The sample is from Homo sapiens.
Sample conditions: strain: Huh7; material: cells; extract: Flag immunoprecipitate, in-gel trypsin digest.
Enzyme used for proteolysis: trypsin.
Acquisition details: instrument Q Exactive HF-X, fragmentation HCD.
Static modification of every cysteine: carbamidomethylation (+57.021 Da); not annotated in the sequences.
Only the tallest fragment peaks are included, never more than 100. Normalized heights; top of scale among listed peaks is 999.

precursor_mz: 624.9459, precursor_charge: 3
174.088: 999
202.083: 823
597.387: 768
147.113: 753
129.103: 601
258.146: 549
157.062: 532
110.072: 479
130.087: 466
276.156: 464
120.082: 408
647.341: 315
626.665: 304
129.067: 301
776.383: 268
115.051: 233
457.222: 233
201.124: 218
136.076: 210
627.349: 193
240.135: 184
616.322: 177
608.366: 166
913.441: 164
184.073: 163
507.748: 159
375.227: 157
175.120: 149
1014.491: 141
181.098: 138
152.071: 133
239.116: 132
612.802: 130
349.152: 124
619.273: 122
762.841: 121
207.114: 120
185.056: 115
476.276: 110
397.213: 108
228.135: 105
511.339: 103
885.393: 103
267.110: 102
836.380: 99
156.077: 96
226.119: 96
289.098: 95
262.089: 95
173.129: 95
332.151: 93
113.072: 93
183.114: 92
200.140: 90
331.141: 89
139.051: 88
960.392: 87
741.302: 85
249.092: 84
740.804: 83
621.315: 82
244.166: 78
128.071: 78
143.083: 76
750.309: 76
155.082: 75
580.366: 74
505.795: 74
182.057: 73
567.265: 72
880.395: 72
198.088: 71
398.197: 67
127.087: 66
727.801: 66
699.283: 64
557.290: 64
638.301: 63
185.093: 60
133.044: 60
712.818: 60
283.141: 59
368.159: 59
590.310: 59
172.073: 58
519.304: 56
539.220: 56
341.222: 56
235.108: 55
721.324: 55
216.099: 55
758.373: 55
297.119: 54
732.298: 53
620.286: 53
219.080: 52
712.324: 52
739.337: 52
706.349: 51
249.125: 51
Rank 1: no confident match
Precursor neutral mass: 1871.816 Da